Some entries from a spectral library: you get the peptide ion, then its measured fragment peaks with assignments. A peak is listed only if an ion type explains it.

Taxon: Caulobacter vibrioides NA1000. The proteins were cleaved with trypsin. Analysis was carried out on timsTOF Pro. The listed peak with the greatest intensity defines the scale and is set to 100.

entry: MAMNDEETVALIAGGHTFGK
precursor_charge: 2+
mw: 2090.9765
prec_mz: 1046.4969
ions:
  374.117: 2  # DEE internal
  452.251: 5  # y(4)
  563.191: 2  # b(5)
  646.336: 2  # y(6)
  685.345: 1  # y(7)-H2O
  703.351: 4  # y(7)
  756.383: 2  # y(8)-H2O
  774.387: 17  # y(8)
  879.945: 2  # y(17)++
  887.475: 8  # y(9)
  904.318: 1  # b(8)-H2O
  945.467: 2  # y(18)++
  971.965: 1  # y(19)-H2O++
  980.964: 3  # y(19)++
  1003.402: 2  # b(9)-H2O
  1071.589: 6  # y(11)
  1092.448: 2  # b(10)
  1271.706: 3  # y(13)
  2091.980: 100  # parent
Match confidence: 0.99

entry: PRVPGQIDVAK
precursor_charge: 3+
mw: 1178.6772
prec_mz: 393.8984
ions:
  254.162: 100  # b(2)
  325.234: 51  # a(3)
  328.186: 24  # IDV internal
  336.207: 17  # b(3)-NH3
  353.230: 11  # b(3)
  415.218: 14  # y(4)-NH3
  432.246: 39  # y(4)
  507.305: 84  # b(5)
  511.250: 30  # PGQID internal
  617.352: 11  # b(6)-H2O
  618.337: 18  # b(6)-NH3
  656.356: 6  # y(6)-NH3
  713.381: 25  # y(7)-NH3
Match confidence: 0.99